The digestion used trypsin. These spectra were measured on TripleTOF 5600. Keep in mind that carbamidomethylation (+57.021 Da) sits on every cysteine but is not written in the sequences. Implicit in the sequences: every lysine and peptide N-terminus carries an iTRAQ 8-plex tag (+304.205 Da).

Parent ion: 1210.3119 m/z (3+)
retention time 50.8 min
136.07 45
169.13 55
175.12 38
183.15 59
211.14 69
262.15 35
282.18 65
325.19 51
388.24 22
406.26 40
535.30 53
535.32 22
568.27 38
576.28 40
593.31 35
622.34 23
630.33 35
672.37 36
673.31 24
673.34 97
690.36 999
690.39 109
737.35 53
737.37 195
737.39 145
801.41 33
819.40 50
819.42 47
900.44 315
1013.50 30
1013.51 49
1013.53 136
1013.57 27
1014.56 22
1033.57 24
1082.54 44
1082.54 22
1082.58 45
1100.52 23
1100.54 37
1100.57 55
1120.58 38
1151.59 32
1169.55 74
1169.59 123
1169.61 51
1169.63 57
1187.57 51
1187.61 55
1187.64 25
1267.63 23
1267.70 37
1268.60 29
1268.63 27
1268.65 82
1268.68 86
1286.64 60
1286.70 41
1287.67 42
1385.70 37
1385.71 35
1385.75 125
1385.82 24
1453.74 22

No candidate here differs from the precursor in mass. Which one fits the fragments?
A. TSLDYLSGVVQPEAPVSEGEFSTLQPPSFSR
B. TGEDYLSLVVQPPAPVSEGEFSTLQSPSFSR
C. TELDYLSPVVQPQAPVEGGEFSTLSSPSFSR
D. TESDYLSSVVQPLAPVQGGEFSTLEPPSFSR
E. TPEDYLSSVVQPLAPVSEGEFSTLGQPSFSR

D
Match counts for b and y ions: 5 for A, 4 for B, 5 for C, 17 for D and 4 for E.

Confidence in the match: 99%
Interpreted peaks: y1 = 175.12, y2 = 262.15, int(VQP) = 325.19, b1 = 406.26, b2 = 535.30, int(PVQGGE) = 568.27, y5-NH3 = 576.28, y5 = 593.31, b3 = 622.34, y6-NH3 = 673.34, y6 = 690.36, b4 = 737.37, y7 = 819.40, b5 = 900.44, b6 = 1013.51, b7-H2O = 1082.54, b7 = 1100.54, y10 = 1120.58, b8-H2O = 1169.55, b8 = 1187.57, y11 = 1267.63, b9-H2O = 1268.63, b9 = 1286.64, b10 = 1385.71